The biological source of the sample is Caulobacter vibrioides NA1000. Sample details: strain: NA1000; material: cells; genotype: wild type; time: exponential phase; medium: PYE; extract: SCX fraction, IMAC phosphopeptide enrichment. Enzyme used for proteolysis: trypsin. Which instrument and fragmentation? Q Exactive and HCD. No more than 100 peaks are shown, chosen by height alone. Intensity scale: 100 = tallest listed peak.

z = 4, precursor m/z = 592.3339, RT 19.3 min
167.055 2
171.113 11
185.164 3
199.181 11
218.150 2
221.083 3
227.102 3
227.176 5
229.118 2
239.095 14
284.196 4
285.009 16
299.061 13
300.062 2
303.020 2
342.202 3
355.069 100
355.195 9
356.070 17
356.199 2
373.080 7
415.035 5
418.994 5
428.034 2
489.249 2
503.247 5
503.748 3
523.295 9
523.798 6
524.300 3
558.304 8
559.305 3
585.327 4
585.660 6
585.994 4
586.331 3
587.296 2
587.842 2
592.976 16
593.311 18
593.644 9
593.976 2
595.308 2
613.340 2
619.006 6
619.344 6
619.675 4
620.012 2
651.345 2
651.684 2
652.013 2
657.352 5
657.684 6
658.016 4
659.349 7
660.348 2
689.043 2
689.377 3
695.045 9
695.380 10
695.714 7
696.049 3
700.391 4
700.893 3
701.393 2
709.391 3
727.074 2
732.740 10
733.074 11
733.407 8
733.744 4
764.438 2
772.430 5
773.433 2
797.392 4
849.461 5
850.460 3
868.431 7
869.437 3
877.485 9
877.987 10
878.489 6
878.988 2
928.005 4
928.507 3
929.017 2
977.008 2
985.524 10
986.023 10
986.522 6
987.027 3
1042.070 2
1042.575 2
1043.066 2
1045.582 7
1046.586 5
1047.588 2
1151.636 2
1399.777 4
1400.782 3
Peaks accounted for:
m/z 218.150: y2
m/z 558.304: y5
m/z 849.461: y7
m/z 1045.582: y9
m/z 523.295: y9++
m/z 1399.777: y12
m/z 700.391: y12++
m/z 764.438: y13++
m/z 877.485: y15++
m/z 585.327: y15+++
m/z 928.005: y16++
m/z 619.006: y16+++
m/z 985.524: y17++
m/z 657.352: y17+++
m/z 1042.070: y18++
m/z 695.045: y18+++
m/z 732.740: y19+++
m/z 171.113: b2
m/z 284.196: b3
m/z 342.202: ILD internal
m/z 355.195: PEK internal
m/z 709.391: PEKPEK internal
m/z 356.199: PEK internal M+1
m/z 523.798: y9++ M+1
m/z 524.300: y9++ M+2
m/z 559.305: y5 M+1
m/z 585.660: y15+++ M+1
m/z 585.994: y15+++ M+2
m/z 586.331: y15+++ M+3
m/z 619.344: y16+++ M+1
m/z 619.675: y16+++ M+2
m/z 620.012: y16+++ M+3
m/z 657.684: y17+++ M+1
m/z 658.016: y17+++ M+2
m/z 695.380: y18+++ M+1
m/z 695.714: y18+++ M+2
m/z 696.049: y18+++ M+3
m/z 700.893: y12++ M+1
m/z 701.393: y12++ M+2
m/z 733.074: y19+++ M+1
m/z 733.407: y19+++ M+2
m/z 733.744: y19+++ M+3
m/z 850.460: y7 M+1
m/z 877.987: y15++ M+1
m/z 878.489: y15++ M+2
m/z 878.988: y15++ M+3
m/z 928.507: y16++ M+1
m/z 986.023: y17++ M+1
m/z 986.522: y17++ M+2
m/z 987.027: y17++ M+3
m/z 1042.575: y18++ M+1
m/z 1046.586: y9 M+1
m/z 1047.588: y9 M+2
m/z 1400.782: y12 M+1
Sequence: AVILDTPEKPEKPVYKPGWAK (0.90); alternatively ALVLDTPEKPEKPVYKPGWAK (0.10)
The fragments do not clearly separate these candidates.
Mods: none; Chemical formula: C112H176N26O30; Monoisotopic mass: 2365.3046 Da; Precursor error: +0.8 ppm; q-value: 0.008; Protein: Pseudouridine synthase (CCNA_00230, A0A0H3C6A3); Protein positions: 308-328; Taxon: Caulobacter vibrioides; Order not shown by the fragments: A1-V2, P7-E8, P10-K12, P13-V14, Y15-K16, P17-W19, A20-K21